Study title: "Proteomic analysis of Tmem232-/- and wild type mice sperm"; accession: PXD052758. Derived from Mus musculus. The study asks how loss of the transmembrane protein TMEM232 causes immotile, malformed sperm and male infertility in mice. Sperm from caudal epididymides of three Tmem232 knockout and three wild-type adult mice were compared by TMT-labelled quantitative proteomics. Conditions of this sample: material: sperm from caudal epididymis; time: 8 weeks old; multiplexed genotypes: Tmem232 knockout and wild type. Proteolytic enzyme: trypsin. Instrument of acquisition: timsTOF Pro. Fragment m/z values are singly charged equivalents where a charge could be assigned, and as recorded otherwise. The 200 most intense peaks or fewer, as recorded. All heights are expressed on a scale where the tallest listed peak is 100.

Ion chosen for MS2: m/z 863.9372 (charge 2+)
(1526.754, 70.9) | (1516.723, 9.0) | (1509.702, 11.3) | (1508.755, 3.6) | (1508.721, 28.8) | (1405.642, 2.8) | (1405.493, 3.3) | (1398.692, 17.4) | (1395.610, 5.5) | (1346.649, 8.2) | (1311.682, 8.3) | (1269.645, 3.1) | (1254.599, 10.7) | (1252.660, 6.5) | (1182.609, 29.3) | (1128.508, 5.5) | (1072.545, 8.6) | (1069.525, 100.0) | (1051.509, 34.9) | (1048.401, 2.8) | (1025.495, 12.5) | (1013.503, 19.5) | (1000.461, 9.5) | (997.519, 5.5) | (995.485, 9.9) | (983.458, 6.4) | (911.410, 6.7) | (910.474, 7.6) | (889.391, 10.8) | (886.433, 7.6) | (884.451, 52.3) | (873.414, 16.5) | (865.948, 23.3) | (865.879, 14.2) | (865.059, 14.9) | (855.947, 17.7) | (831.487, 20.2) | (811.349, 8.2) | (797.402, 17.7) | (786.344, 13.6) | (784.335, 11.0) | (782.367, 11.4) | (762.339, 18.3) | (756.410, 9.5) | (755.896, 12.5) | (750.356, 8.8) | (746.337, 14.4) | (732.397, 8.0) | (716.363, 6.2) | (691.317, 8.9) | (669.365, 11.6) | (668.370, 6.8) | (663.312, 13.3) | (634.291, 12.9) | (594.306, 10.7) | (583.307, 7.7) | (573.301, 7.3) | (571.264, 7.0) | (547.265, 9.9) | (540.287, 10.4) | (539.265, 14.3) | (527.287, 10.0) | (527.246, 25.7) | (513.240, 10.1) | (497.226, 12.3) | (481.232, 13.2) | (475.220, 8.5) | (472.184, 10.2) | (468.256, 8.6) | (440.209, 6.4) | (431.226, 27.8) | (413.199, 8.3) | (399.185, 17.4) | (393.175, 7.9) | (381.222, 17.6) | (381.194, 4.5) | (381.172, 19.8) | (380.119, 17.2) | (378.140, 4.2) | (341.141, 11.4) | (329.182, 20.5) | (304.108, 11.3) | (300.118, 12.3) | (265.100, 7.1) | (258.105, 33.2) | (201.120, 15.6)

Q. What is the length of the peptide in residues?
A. The peptide is 16 residues long.

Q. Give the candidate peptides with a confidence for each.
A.
#1 SIQESLGQSESLSPHK (confidence 99%)

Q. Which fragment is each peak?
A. 201.120 -> b2, 329.182 -> b3, 381.222 -> y3, 440.209 -> b4-H2O, 468.256 -> y4, 527.246 -> b5-H2O, 583.307 -> y11-NH3^2+, 668.370 -> y6, 782.367 -> b15-NH3^2+, 797.402 -> y7, 884.451 -> y8, 995.485 -> y9-NH3, 1051.509 -> y10-H2O, 1069.525 -> y10, 1128.508 -> b11-H2O, 1182.609 -> y11, 1269.645 -> y12, 1346.649 -> b13, 1398.692 -> y13, 1508.721 -> y14-H2O, 1509.702 -> y14-NH3, 1526.754 -> y14

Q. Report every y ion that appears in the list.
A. y3, y4, y6, y7, y8, y10, y11, y12, y13 and y14.

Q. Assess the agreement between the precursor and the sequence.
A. Theoretical m/z 863.9339; mass error +3.8 ppm.

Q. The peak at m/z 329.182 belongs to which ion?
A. The ion at m/z 329.182 is b3, corresponding to the first 3 residues (SIQ), charge 1+.